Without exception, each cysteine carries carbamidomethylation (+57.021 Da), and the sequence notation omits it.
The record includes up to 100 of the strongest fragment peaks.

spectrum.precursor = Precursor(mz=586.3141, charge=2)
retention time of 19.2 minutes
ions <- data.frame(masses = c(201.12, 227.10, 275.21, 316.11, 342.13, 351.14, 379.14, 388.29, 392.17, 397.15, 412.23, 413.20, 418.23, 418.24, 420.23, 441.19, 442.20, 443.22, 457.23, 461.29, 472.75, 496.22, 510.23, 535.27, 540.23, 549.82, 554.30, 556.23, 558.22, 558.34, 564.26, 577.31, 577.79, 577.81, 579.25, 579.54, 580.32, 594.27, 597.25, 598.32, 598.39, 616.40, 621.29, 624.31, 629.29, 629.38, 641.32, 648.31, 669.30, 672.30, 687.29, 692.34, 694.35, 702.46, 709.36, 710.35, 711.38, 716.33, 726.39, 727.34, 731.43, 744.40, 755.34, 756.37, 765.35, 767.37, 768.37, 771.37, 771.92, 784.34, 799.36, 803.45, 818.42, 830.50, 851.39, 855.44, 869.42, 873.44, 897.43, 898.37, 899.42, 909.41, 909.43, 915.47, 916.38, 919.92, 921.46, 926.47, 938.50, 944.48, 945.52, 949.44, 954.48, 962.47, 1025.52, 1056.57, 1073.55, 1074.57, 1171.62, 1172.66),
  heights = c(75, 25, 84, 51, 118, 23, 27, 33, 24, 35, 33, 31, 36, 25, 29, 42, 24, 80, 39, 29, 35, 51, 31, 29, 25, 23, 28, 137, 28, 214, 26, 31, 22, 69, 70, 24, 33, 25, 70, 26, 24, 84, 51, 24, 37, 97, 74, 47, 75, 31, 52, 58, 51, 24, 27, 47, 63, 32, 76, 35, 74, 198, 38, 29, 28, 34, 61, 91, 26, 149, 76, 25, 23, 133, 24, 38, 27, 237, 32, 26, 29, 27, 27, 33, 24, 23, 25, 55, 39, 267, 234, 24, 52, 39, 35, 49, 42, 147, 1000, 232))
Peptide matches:
1. PEDVDLDLKK (confident, 99%)
PTMs: none | Chemical formula: C51H86N12O19 | Theoretical neutral mass: 1170.6132 Da | Precursor mass error: +0.4 ppm | Intensity explained: 42% | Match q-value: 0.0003 | Protein: LIM domain and actin-binding protein 1 (Lima1, Q9ERG0) | Species: Mus musculus | Observed mass: 1170.614 Da | Peptide ends: one end was not made by the enzyme | Order not fixed by the main ion series: none
Fragment ions:
mz,ion
275.21,y2
342.13,b3
388.29,y3
413.20,a4
441.19,b4
443.22,DVDL internal
556.23,b5
577.31,prec-18^2+
577.81,prec-17^2+
598.39,y5-18
616.40,y5
641.32,a6
669.30,b6
731.43,y6
784.34,b7
830.50,y7
869.42,a8
897.43,b8
945.52,y8
1025.52,b9
1056.57,y9-18
1074.57,y9
1171.62,prec

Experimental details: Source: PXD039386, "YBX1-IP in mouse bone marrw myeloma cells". The biological material was derived from Mus musculus. Conditions of this sample: material: bone marrow myeloma cells; treatment: immunoprecipitation with anti-YBX1 antibody; extract: YBX1 immunoprecipitate, in-gel trypsin digest. Peptides were generated by digestion with trypsin. The peptide ions were fragmented by CID; the mass spectrometer was Q Exactive HF.